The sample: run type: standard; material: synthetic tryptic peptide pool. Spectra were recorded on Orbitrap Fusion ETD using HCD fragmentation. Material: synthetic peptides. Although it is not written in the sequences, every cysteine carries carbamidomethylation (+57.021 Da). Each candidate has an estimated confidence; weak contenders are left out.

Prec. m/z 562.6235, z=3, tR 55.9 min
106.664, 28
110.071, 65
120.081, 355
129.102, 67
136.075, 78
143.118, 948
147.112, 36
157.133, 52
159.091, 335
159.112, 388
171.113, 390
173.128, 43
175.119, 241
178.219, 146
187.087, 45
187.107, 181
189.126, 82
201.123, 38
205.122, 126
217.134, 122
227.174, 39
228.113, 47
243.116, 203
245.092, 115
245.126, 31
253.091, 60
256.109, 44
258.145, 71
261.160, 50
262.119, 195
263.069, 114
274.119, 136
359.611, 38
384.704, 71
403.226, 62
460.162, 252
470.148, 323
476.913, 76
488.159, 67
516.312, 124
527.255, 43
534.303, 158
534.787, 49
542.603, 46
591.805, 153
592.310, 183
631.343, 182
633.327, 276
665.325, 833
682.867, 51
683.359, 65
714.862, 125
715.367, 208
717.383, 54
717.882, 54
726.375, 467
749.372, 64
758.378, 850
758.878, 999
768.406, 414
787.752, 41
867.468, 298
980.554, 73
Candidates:
- AVSVM(ox)DSLVHDILDR [0.99]
Explained intensity: 70%; Bonds covered: 11 of 14; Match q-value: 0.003; Observed mass: 1684.849 Da
Interpreted peaks: 110.071 (immonium H), 143.118 (a(2)), 159.112 (int(VS-CO)), 171.113 (b(2)), 173.128 (int(SL-CO)), 175.119 (y(1)), 187.107 (int(VS)), 201.123 (int(SL)), 227.174 (int(IL)), 253.091 (int(HD)), 258.145 (b(3)), 263.069 (int(M(ox)D)), 384.704 (y(6)++), 403.226 (y(3)), 476.913 (y(12)+++), 516.312 (y(4)), 591.805 (y(10)++), 592.310 (y(10)++ 13C), 631.343 (y(5)), 633.327 (y(11)-CH4SO++), 665.325 (y(11)++), 682.867 (y(12)-CH4SO++), 683.359 (y(12)-CH4SO++ 13C), 714.862 (y(12)++), 715.367 (y(12)++ 13C), 726.375 (y(13)-CH4SO++), 749.372 (y(13)-H2O++), 758.378 (y(13)++), 758.878 (y(13)++ 13C), 768.406 (y(6)), 867.468 (y(7)), 980.554 (y(8))